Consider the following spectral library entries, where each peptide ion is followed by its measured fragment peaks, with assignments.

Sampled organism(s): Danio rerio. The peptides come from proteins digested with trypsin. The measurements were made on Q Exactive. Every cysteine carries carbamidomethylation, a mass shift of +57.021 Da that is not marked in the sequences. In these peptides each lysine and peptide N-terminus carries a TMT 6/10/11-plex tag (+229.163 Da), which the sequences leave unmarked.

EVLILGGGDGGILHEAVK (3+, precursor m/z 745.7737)
110.072 90 imm. H
230.171 63 whole tag
317.900 16
359.213 17 b1
376.276 55 y1
458.281 18 b2
475.344 22 y2
546.383 64 y3
571.366 100 b3
675.426 67 y4
684.449 59 b4
771.461 23
812.486 27 y5
1197.661 22 b11
Probability correct: 0.99

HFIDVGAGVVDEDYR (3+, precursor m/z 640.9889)
120.081 41 imm. F
136.076 25 imm. Y
157.097 6 int(VG)
158.092 8 y1-NH3
175.119 11 y1
206.092 6
215.102 6 int(DV)
230.170 79 whole tag
251.104 7
300.697 7
321.156 19 y2-NH3
338.182 100 y2
339.233 7 a1
343.253 7
360.104 6 int(DED)
367.229 74 b1
371.709 20 b4 2+
372.209 26
453.210 6 y3
514.297 55 b2
582.252 22 y4
627.378 16 b3
697.278 20 y5
742.407 63 b4
796.347 19 y6
952.432 9 y8
Probability correct: 0.99

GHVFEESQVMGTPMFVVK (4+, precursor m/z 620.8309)
101.072 8 imm. Q
104.053 9 imm. M
120.081 91 imm. F
153.103 23
187.145 7
201.106 22 int(PM-CO)
219.149 7
229.101 29 int(PM)
230.171 48 whole tag
376.275 100 y1
424.250 35 b2
445.262 20
463.309 8
464.742 22 b6 2+
475.345 84 y2
499.253 11 b7-H2O 2+
507.765 8
508.257 22 b7 2+
516.771 29
520.330 82
523.321 39 b3
563.279 23 b8-H2O 2+
572.285 31 b8 2+
574.410 35 y3
592.330 36
633.412 24
670.388 21 b4
711.399 8
721.483 28 y4
739.399 31
799.435 21 b5
840.450 10
997.495 24 b7-H2O
1012.494 10
1380.627 8
1816.998 8
Probability correct: 0.99